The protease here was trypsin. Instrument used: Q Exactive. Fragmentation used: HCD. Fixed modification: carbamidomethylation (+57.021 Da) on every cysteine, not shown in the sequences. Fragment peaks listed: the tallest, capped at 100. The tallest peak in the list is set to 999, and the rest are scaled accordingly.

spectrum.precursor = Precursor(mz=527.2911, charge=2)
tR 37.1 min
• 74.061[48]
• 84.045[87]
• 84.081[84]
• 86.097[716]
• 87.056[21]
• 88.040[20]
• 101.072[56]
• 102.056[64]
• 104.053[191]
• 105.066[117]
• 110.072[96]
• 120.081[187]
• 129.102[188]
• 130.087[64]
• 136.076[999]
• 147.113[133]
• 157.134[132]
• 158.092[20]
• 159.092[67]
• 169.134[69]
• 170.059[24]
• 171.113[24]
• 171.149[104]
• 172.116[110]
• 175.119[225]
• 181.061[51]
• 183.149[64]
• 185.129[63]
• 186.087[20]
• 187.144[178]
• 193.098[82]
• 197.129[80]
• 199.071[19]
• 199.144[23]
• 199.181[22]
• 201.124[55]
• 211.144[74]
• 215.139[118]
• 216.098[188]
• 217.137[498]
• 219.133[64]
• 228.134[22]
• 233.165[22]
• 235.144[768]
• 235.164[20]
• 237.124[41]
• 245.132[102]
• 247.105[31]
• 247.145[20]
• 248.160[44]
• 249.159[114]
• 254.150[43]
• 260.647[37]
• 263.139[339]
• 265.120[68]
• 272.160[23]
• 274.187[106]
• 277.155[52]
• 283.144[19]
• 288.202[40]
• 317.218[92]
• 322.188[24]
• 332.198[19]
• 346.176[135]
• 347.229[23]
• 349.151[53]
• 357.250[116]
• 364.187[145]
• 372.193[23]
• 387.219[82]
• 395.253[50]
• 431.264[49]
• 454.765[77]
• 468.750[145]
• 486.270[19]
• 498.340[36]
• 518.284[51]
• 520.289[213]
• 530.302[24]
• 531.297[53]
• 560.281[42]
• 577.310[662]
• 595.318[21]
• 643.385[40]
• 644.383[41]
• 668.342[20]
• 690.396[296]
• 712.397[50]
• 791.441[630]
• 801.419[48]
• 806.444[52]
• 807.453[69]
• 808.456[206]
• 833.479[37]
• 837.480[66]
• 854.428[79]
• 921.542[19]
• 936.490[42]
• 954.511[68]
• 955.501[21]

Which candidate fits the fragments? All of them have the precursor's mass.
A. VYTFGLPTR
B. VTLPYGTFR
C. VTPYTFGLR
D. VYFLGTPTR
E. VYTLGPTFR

The answer is E.

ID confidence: near certain, 99%
Matched peaks:
y1	175.119
y2	322.188
y4	520.289
y4²⁺	260.647
y5	577.310
y6	690.396
y7	791.441
y8	954.511
b2	263.139
b3	364.187
y1-NH3	158.092
y5-NH3	560.281
y7-H2O²⁺	387.219
y8-H2O	936.490
y8-H2O²⁺	468.750
b2-H2O	245.132
b3-H2O	346.176
a2	235.144
precursor-H2O²⁺	518.284
int(LG)	171.113
int(TL-CO)	187.144
int(TL-H2O)	197.129
int(TL)	215.139
int(YT-CO)	237.124
int(TLG-H2O)	254.150
int(YT)	265.120
int(TLG)	272.160
imm(T)	74.061
imm(L/I)	86.097
imm(F)	120.081
imm(Y)	136.076